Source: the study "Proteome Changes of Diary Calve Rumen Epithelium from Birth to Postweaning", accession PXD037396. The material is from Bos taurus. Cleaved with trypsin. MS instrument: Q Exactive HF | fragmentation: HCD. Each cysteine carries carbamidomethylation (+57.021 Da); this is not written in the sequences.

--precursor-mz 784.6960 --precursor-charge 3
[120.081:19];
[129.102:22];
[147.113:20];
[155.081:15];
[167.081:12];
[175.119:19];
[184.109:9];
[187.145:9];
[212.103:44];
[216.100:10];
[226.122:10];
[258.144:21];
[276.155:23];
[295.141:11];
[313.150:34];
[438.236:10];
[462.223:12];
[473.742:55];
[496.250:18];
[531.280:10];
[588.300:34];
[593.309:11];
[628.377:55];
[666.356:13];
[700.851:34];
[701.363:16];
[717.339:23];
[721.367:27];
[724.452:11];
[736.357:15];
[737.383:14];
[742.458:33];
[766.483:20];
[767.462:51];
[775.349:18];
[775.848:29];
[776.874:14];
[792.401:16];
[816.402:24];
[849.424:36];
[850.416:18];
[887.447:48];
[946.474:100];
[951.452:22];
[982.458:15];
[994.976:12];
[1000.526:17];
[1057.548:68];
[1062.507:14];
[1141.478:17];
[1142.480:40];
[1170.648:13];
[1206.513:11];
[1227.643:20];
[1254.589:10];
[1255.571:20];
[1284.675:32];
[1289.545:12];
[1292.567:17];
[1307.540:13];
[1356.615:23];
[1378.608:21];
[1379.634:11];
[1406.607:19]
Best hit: ESFSPEDREETVPGAGAMVTSR
Estimated probability: 0.90
Elemental formula: C97H154N28O38S
Theoretical neutral mass: 2351.0700 Da
Precursor mass error: -1.6 ppm
Matched intensity: 25%
Marked peaks: 120.08: Imm-F, 175.12: y1, 473.74: y10(2+), 593.31: y5, 721.37: y7, 792.40: y8, 849.42: y9, 946.47: y10, 951.45: y18(2+), 994.98: y19(2+), 1307.54: b11, 1378.61: a12, 1406.61: b12